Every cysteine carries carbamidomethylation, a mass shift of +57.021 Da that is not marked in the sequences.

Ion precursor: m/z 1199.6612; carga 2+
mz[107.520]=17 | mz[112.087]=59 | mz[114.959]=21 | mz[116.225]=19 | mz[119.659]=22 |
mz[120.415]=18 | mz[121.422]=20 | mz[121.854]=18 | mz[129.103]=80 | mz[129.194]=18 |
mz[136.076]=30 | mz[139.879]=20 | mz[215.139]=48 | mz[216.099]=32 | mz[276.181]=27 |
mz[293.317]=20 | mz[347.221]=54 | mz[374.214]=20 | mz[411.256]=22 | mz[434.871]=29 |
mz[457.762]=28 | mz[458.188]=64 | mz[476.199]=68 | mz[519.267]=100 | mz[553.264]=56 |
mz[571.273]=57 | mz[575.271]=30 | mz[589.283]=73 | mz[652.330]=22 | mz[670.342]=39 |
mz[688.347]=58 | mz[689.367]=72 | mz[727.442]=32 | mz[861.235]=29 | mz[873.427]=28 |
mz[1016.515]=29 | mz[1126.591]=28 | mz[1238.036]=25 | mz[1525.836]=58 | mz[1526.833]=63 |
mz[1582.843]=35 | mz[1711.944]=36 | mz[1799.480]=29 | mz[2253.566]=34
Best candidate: SASTEIVGKPTVLVAEKLGEAGLE (90%)
Modified residues: none; Chemical formula: C105H180N26O37; Monoisotopic mass: 2397.3003 Da; Mass error: +3.2 ppm; Cleavages seen: 7 of 23; Measured neutral mass: 2397.308 Da; Residues whose order the peaks leave open: S1-E5, G8-K9, P10-V14, A15-E16, K17-L18, G19-E24
Fragment annotation: 575.271 [y6+]; 1016.515 [y10+]; 1525.836 [y15+]; 476.199 [b5+]; 589.283 [b6+]; 688.347 [b7+]; 1582.843 [b16+]; 458.188 [b5-H2O+]; 571.273 [b6-H2O+]; 670.342 [b7-H2O+]; 411.256 [int PTVL]; 1526.833 [y15+ M+1]

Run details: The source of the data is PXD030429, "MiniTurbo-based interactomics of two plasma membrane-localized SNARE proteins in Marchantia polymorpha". Species sampled: Marchantia polymorpha. Protease: trypsin. Data were collected with HCD fragmentation on Q Exactive.